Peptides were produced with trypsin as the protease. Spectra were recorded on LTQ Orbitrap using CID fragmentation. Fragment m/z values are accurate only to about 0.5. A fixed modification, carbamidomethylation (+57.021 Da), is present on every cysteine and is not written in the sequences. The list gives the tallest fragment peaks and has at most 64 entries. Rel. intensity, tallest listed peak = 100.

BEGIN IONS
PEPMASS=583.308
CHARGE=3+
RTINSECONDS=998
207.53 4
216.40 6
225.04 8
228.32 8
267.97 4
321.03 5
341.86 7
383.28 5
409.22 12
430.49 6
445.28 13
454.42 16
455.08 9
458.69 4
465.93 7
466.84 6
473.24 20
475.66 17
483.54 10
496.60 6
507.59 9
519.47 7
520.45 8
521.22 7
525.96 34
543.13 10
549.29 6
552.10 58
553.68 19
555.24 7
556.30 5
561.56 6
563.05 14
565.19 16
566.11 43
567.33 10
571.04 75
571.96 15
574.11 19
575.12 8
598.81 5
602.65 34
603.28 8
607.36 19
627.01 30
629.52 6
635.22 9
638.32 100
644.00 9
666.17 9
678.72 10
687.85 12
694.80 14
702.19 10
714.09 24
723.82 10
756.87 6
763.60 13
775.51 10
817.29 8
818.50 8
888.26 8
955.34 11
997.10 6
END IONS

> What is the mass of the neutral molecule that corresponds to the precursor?
By the relation M = (m/z − 1.00728) × 3, M is 1746.902 Da.

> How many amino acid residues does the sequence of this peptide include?
18 residues.

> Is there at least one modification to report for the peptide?
Modifications to report: none.

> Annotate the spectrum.
mz,ion
445.28,y(5)
817.29,y(9)
409.22,y(9)^2
552.10,y(12)^2 +GTK
602.65,y(13)^2 +T
638.32,y(14)^2 +A
694.80,y(15)^2 +I
702.19,b(7)
687.85,b(14)^2
723.82,b(15)^2 +A
473.24,b(4) or y(10)^2

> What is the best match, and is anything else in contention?
1. ETEIATGTKTEAAAAVGK, 99%

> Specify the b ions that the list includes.
b7, b14 and b15.

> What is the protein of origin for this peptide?
Large ribosomal subunit protein uL18 (rplR, A0A2T5IP88), residues 60 to 77.

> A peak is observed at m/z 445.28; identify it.
The peak at m/z 445.28 is the ion y(5), which here means the last 5 residues (AAVGK), charge 1+.